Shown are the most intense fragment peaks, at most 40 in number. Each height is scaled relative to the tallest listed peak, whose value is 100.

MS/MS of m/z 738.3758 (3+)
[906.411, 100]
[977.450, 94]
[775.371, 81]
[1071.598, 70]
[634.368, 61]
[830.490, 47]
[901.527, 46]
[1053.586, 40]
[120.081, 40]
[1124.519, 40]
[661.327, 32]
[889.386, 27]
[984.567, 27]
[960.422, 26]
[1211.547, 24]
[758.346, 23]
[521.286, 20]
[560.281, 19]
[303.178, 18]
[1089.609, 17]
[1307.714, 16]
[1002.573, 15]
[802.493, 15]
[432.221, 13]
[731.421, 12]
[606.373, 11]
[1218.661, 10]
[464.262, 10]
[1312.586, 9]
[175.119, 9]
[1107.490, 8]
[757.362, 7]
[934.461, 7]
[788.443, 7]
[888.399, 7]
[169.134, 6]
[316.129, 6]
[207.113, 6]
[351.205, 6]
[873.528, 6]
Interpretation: LNVHGLPVATSFAMNTQEQR 99%
Theoretical neutral mass: 2212.1059 Da
Mass error: -0.1 ppm
Matched intensity: 92%
Bonds covered: 16 of 19
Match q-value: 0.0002
Protein match: Ribosomal RNA-processing protein 43 (LOC113508399, A0A7E5X456)
Protein positions: 187-206
Protein's organism: Trichoplusia ni
Observed mass: 2212.106 Da
Residues whose order the peaks leave open: L1-H4
Matched peaks:
ion	m/z
y7	906.411
y8	977.450
y6	775.371
b11-18	1071.598
b6	634.368
b8	830.490
b9	901.527
immonium F	120.081
y9	1124.519
y5	661.327
y7-17	889.386
b10-18	984.567
y8-17	960.422
y10	1211.547
y6-17	758.346
b5	521.286
y4	560.281
y2	303.178
b11	1089.609
b13	1307.714
b10	1002.573
a8	802.493
y3	432.221
b7	731.421
a6	606.373
b12-18	1218.661
b4	464.262
y11	1312.586
y1	175.119
y9-17	1107.490
y6-18	757.362
y7-18	888.399
a9	873.528

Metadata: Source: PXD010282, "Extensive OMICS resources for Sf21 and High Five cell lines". Species in the dataset: Spodoptera frugiperda and Trichoplusia ni. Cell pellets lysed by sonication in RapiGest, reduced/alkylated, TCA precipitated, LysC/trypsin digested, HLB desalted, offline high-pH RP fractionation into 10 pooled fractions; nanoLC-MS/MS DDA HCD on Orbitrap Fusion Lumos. Recorded for this sample: strain: High Five; material: cells; extract: tryptic peptides, high pH reversed-phase prefractionated; method: MaxQuant Andromeda peak list, HCD FTMS. Digestion of the proteins employed trypsin. The peak lists were processed by MaxQuant, which moves fragments of known charge to their 1+ m/z.